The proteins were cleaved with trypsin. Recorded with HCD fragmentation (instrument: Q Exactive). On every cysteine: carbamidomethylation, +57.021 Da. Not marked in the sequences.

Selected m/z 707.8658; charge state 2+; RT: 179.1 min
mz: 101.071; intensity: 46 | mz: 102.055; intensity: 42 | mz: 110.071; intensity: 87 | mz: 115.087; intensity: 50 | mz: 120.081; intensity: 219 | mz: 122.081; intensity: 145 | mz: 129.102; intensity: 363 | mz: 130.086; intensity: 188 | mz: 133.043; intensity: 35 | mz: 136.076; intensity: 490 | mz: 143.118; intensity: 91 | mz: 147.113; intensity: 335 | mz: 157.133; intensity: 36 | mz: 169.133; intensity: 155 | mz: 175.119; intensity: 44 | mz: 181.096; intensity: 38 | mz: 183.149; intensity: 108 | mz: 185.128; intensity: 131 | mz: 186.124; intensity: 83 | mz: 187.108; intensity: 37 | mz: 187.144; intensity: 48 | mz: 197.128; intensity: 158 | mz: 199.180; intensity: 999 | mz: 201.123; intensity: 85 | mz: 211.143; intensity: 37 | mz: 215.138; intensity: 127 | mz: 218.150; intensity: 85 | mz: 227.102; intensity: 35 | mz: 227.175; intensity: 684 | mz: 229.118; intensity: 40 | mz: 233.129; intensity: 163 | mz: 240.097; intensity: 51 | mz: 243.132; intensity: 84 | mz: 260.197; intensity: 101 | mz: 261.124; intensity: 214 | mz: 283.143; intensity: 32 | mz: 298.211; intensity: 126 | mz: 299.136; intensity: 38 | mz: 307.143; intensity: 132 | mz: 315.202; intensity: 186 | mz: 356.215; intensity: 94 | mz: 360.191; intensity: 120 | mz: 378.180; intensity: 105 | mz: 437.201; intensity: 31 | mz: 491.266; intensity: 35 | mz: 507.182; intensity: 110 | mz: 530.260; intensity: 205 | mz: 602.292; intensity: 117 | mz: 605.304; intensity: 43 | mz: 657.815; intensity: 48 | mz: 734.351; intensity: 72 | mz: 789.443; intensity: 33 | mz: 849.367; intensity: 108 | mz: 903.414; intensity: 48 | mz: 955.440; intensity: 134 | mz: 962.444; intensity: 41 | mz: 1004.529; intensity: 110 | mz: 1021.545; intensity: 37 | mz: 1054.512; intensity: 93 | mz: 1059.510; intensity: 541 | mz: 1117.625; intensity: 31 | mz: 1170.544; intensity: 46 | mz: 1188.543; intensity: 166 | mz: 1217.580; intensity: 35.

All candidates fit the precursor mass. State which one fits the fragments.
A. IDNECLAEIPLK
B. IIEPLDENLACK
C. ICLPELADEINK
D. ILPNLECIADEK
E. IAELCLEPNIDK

(B)
Matching the b and y ions to the spectrum gives 3 for A, 13 for B, 1 for C, 3 for D and 2 for E.

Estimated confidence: secure, 99%
Fragment assignments: 199.18 -> a2 | 227.18 -> b2 | 1059.51 -> y9 | 129.10 -> y1-18 | 147.11 -> y1 | 530.26 -> y9^2 | 130.09 -> y1-17 | 1188.54 -> y10 | 307.14 -> y2 | 185.13 -> int LA | 215.14 -> int IE-28 | 849.37 -> y7 | 183.15 -> int PL-28 | 378.18 -> y3 | 356.22 -> b3 | 201.12 -> int LD-28 | 243.13 -> int IE | 734.35 -> y6 | 1170.54 -> y10-18 | 605.30 -> y5 | 102.06 -> E immonium | 962.44 -> y8 | 229.12 -> int LD | 211.14 -> int PL | 157.13 -> int LA-28 | 491.27 -> y4 | 133.04 -> C(cam) immonium | 227.10 -> int EP